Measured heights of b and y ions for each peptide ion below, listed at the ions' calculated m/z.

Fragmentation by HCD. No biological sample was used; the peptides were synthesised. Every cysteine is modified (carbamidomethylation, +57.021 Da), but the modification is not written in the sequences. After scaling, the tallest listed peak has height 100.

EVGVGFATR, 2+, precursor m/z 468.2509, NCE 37
BEGIN PEAKS
175.119 = 18 (y(1)),
229.118 = 6 (b(2)),
276.167 = 6 (y(2)),
286.140 = 5 (b(3)),
347.204 = 15 (y(3)),
494.272 = 12 (y(4)),
551.294 = 100 (y(5)),
650.362 = 7 (y(6)),
707.383 = 62 (y(7)),
806.452 = 2 (y(8))
END PEAKS

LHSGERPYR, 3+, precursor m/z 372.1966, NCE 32
BEGIN PEAKS
175.119 = 27 (y(1)),
218.121 = 3 (y(3)^2+),
251.150 = 18 (b(2)),
296.172 = 10 (y(4)^2+),
338.182 = 3 (y(2)),
389.204 = 12 (y(6)^2+),
432.720 = 100 (y(7)^2+),
435.235 = 30 (y(3)),
501.249 = 23 (y(8)^2+)
END PEAKS

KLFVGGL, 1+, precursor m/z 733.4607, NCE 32
BEGIN PEAKS
132.102 = 7 (y(1)),
242.186 = 13 (b(2)),
246.145 = 29 (y(3)),
345.213 = 18 (y(4)),
389.255 = 61 (b(3)),
488.323 = 100 (b(4)),
492.282 = 38 (y(5)),
545.345 = 34 (b(5)),
602.366 = 25 (b(6)),
605.366 = 9 (y(6))
END PEAKS

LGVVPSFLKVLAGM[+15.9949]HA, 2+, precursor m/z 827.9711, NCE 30
BEGIN PEAKS
171.113 = 7 (b(2)),
227.114 = 16 (y(2)),
270.181 = 93 (b(3)),
369.250 = 15 (b(4)),
431.171 = 8 (y(4)),
466.302 = 2 (b(5)),
502.208 = 10 (y(5)),
595.324 = 3 (y(11)^2+),
615.292 = 9 (y(6)),
643.850 = 100 (y(12)^2+),
693.384 = 19 (y(13)^2+),
714.360 = 7 (y(7)),
771.429 = 4 (y(15)^2+),
783.447 = 3 (b(15)^2+),
842.455 = 11 (y(8)),
941.582 = 3 (b(9)),
955.539 = 5 (y(9)),
1102.608 = 3 (y(10)),
1153.734 = 3 (b(11)),
1189.640 = 8 (y(11)),
1286.693 = 71 (y(12))
END PEAKS

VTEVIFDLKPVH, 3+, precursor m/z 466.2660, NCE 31
BEGIN PEAKS
156.077 = 62 (y(1)),
201.123 = 65 (b(2)),
297.192 = 10 (y(5)^2+),
330.166 = 49 (b(3)),
352.198 = 100 (y(3)),
354.706 = 7 (y(6)^2+),
428.240 = 33 (y(7)^2+),
480.293 = 18 (y(4)),
484.782 = 33 (y(8)^2+),
534.316 = 20 (y(9)^2+),
593.377 = 25 (y(5)),
649.361 = 8 (y(11)^2+),
708.404 = 40 (y(6)),
855.472 = 74 (y(7)),
968.556 = 29 (y(8)),
1067.625 = 9 (y(9))
END PEAKS

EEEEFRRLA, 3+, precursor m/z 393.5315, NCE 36
BEGIN PEAKS
203.139 = 10 (y(2)),
258.174 = 7 (y(4)^2+),
259.092 = 10 (b(2)),
331.708 = 100 (y(5)^2+),
359.240 = 32 (y(3)),
396.230 = 52 (y(6)^2+),
460.751 = 100 (y(7)^2+),
525.272 = 24 (y(8)^2+)
END PEAKS

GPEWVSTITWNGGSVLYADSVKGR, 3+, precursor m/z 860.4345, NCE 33
BEGIN PEAKS
155.081 = 45 (b(2)),
175.119 = 38 (y(1)),
232.140 = 20 (y(2)),
284.124 = 70 (b(3)),
448.235 = 13 (y(8)^2+),
459.304 = 9 (y(4)),
470.203 = 22 (b(4)),
546.336 = 64 (y(5)),
569.272 = 28 (b(5)),
661.363 = 29 (y(6)),
732.400 = 68 (y(7)),
804.910 = 16 (y(15)^2+),
855.434 = 23 (y(16)^2+),
895.463 = 97 (y(8)),
911.976 = 12 (y(17)^2+),
962.500 = 12 (y(18)^2+),
1006.016 = 20 (y(19)^2+),
1008.547 = 100 (y(9)),
1107.616 = 19 (y(10)),
1194.648 = 14 (y(11)),
1251.669 = 19 (y(12)),
1308.691 = 51 (y(13)),
1422.734 = 51 (y(14))
END PEAKS

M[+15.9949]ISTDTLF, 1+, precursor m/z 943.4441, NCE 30
BEGIN PEAKS
261.127 = 100 (b(2)),
279.170 = 12 (y(2)),
348.159 = 54 (b(3)),
564.233 = 29 (b(5)),
665.281 = 37 (b(6)),
778.365 = 6 (b(7))
END PEAKS

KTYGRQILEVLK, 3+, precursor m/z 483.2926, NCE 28
BEGIN PEAKS
147.113 = 18 (y(1)),
230.150 = 1 (b(2)),
260.197 = 9 (y(2)),
359.265 = 4 (y(3)),
424.243 = 1 (b(7)^2+),
480.785 = 4 (b(8)^2+),
488.308 = 3 (y(4)),
528.332 = 5 (y(9)^2+),
545.306 = 17 (b(9)^2+),
594.840 = 17 (b(10)^2+),
601.392 = 3 (y(5)),
609.864 = 43 (y(10)^2+),
651.382 = 11 (b(11)^2+),
660.388 = 100 (y(11)^2+),
960.562 = 2 (b(8)),
1089.605 = 3 (b(9)),
1188.674 = 2 (b(10))
END PEAKS